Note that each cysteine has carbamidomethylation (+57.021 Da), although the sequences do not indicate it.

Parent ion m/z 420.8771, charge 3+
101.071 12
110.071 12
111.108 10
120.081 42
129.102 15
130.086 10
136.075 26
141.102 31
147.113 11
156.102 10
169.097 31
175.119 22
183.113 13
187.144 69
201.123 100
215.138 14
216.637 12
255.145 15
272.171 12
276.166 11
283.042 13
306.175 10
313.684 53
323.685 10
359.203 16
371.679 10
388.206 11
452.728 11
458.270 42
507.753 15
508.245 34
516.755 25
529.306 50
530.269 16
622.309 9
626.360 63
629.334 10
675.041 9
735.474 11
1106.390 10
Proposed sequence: DIQEEVDRTR
Confidence in the match: secure, 99%
Elemental formula: C50H85N17O21
Calculated mass: 1259.6106 Da
Share of listed intensity explained: 32%
Backbone bonds with an ion: 7 of 9
Protein: Leucine-rich repeat-containing protein 59 (lrrc59, A0A671X8Q0)
Peak annotations:
- 101.071: immonium Q
- 175.119: y1
- 201.123: a2
- 216.637: y3++
- 276.166: y2
- 323.685: y5++
- 388.206: y6++
- 452.728: y7++
- 507.753: y8-H2O++
- 508.245: y8-NH3++
- 516.755: y8++
- 530.269: y4-NH3
- 629.334: y5-NH3
Further peaks fit a co-eluting peptide: TLPAVSPR/2 at m/z 420.75, with b2 215.138, y2 272.171, y3 359.203, y4 458.270, y5 529.306, y6 626.360

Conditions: Sample species: Sparus aurata. Conditions of this sample: material: liver; trial: overcrowding; time: 54 days. The digestion used trypsin. These spectra were measured on Q Exactive.